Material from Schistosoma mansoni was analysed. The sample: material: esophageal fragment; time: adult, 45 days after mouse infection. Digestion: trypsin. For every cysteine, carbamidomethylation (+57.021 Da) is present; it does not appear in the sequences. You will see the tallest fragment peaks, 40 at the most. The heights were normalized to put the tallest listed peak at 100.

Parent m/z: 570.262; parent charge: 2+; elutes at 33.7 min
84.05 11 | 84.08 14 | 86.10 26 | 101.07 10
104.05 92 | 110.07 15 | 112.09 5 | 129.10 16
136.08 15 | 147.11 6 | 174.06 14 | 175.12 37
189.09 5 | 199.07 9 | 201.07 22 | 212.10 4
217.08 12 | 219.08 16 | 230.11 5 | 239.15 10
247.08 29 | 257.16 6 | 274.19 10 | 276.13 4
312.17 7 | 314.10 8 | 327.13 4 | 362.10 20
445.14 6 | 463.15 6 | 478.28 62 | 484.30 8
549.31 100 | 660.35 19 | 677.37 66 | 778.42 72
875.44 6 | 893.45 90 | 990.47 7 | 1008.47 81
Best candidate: MDDTQAGFVR [0.99]
Modifications: none; Chemical formula: C47H74N14O17S; Calculated monoisotopic mass: 1138.5077 Da; Share of listed intensity explained: 83%; Bond coverage: 8 of 9; Precursor neutral mass: 1138.509 Da
Fragment assignments:
84.05 → Q-NH3 immonium
101.07 → Q immonium
104.05 → M immonium
112.09 → R-NH3 immonium
175.12 → y1
189.09 → internal-DT-CO
199.07 → internal-DT-H2O
212.10 → internal-TQ-H2O
217.08 → internal-DT
219.08 → a2
230.11 → internal-TQ
247.08 → b2
257.16 → y2-NH3
274.19 → y2
276.13 → internal-AGF
362.10 → b3
445.14 → b4-H2O
463.15 → b4
478.28 → y4
549.31 → y5
660.35 → y6-NH3
677.37 → y6
778.42 → y7
875.44 → y8-H2O
893.45 → y8
990.47 → y9-H2O
1008.47 → y9